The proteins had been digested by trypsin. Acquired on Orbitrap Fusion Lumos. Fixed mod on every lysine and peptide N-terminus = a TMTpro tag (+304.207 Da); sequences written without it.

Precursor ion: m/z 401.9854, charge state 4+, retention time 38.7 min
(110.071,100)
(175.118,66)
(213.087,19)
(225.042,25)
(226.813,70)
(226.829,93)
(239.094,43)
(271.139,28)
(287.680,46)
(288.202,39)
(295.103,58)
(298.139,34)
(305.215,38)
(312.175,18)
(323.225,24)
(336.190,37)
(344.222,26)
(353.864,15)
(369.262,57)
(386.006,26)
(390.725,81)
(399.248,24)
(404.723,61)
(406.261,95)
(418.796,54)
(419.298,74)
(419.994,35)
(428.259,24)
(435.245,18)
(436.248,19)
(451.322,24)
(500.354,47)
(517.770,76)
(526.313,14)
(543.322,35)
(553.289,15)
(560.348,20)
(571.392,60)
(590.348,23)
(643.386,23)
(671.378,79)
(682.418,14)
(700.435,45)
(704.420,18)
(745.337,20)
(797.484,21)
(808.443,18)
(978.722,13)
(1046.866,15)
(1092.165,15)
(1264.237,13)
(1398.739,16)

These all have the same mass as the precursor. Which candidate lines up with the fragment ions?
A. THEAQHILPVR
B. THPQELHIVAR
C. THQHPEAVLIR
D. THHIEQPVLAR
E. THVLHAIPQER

It is C, THQHPEAVLIR.

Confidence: 0.99
Interpreted peaks:
  110.071 Imm-H
  406.261 b1
  671.378 b3
  517.770 b6^2
  175.118 y1
  404.723 b4^2
  571.392 y5
  500.354 y4
  700.435 y6
  288.202 y2
  305.215 tag ion
  336.190 b3^2
  543.322 b2
  298.139 internal-PEA
  399.248 y7^2
  643.386 a3
  797.484 y7
  808.443 b4
  553.289 b7^2
  682.418 y6-H2O